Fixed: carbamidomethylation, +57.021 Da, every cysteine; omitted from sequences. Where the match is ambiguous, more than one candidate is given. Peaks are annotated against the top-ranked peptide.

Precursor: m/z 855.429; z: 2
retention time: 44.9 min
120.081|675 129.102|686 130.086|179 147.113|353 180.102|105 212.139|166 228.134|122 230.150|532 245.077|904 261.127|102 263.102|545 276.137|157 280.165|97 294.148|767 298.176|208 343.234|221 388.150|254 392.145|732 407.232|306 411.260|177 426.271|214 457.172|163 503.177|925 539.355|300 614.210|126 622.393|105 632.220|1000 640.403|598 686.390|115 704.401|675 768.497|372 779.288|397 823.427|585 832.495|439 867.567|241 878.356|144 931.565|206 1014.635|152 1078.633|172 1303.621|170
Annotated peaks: y1+ +K at 147.11, y2+ +M(ox) at 294.15, y3+ +I at 407.23, y6+ +PTV at 704.40, y7+ +K at 832.50, y8+ +V at 931.57, y9+ +F at 1078.63, b3+ +(pyro)-QEF at 388.15, b4+ +D at 503.18, b5+ +E at 632.22, b6+ +F at 779.29, b7+ +V at 878.36, b11+ at 1303.62, y1-H2O+ at 129.10, y1-NH3+ at 130.09, y2-CH4SO+ at 230.15, y2-H2O+ at 276.14, y3-CH4SO+ at 343.23, y6-CH4SO+ at 640.40, y6-H2O+ at 686.39, y7-CH4SO+ at 768.50, y8-CH4SO+ at 867.57, y9-CH4SO+ at 1014.64, b5-H2O+ at 614.21, p-CH4SO++ at 823.43, internal DE at 245.08, internal IM(ox) at 261.13, internal FD at 263.10, internal PTV-H2O at 280.17, internal PTV at 298.18, internal EFD at 392.15, internal PTVI at 411.26, internal VKPT at 426.27, Imm-F at 120.08
Suggested sequence: (pyro)-QEFDEFVKPTVIM(ox)K [0.99]
Formula: C79H120N16O24S
Share of listed intensity explained: 93%
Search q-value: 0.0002
Protein's organism: Acetivibrio thermocellus
Observed mass: 1708.843 Da

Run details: The sample: organism: SEM1b microbial consortium (Ruminiclostridium thermocellum, Coprothermobacter proteolyticus, Methanothermobacter thermautotrophicus and others); material: cells from culture; medium: spruce cellulose medium; time: 23 h. Digestion protease: trypsin. MS2 spectra: HCD, acquired on Q Exactive.